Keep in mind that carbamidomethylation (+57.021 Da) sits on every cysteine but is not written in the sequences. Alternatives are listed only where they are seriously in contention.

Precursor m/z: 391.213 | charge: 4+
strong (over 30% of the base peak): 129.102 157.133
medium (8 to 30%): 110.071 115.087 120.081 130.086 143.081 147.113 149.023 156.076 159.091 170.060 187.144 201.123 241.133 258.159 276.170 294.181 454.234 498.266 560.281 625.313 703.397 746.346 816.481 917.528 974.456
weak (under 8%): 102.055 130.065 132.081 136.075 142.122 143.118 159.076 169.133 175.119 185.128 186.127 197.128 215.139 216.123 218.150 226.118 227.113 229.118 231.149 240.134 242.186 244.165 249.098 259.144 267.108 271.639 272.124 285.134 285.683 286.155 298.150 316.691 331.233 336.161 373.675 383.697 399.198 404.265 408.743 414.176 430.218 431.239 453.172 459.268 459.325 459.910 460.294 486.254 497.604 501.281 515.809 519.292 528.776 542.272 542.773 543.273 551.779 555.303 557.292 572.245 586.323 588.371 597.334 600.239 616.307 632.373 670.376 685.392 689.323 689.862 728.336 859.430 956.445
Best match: DIM[+15.9949]IEQLDKTLAR (prob. 40%) / MPRIDADLKLDFK (prob. 10%)
Another sequence also explains some of the peaks.
Neutral mass: 1560.823 Da
Fragment assignments (first sequence):
  746.346 b6
  703.397 y6
  201.123 a2
  974.456 b8
  816.481 y7
  551.779 b9++
  859.430 b7
  408.743 y7++
  102.055 imm. E
  956.445 b8-H2O
  543.273 b9-NH3++
  229.118 b2
  542.773 b9-H2O++
  685.392 y6-H2O
  728.336 b6-H2O
  460.294 y4
  175.119 y1

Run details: Protein cleavage by trypsin. Instrument used: Q Exactive HF-X.